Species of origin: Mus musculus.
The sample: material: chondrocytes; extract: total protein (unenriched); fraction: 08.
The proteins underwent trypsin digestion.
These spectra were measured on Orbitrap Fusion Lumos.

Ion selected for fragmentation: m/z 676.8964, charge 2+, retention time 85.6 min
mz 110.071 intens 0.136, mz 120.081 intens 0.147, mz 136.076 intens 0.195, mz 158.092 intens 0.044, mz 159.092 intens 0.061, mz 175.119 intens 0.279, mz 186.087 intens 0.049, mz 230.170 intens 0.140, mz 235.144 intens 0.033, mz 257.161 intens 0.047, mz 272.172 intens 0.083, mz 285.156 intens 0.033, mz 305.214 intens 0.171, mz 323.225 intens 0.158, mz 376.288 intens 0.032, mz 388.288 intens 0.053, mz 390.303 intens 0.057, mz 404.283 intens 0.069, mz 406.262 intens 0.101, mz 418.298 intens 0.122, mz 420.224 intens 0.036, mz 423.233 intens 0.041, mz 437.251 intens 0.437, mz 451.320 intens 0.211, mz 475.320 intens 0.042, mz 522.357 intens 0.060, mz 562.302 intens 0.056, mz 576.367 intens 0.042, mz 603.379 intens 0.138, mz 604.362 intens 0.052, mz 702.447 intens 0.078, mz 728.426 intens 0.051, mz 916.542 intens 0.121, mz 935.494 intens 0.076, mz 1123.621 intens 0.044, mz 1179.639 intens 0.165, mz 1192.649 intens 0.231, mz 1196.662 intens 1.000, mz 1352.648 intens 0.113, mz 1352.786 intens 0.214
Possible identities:
- (tmtpro)-LGQVVDYVR [near certain, 99%]
Mods: a TMTpro tag on the N-terminus; Calculated mass: 1351.7784 Da; Mass error: -0.1 ppm; Intensity explained: 40%; Backbone bonds with an ion: 6 of 8; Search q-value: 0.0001; Protein match: Ubiquitin carboxyl-terminal hydrolase 16 (Usp16, Q99LG0); Position in protein: 130-138; Precursor neutral mass: 1351.778 Da; Order not fixed by the main ion series: V5-D6, Y7-V8
Annotation:
175.119,y1
437.251,y3
935.494,y8
418.298,b1
475.320,b2
603.379,b3
702.447,b4
916.542,b6
158.092,y1-NH3
257.161,y2-NH3
420.224,y3-NH3
390.303,a1
1352.786,prec
285.156,int. GQV
136.076,immonium Y
305.214,cleaved tag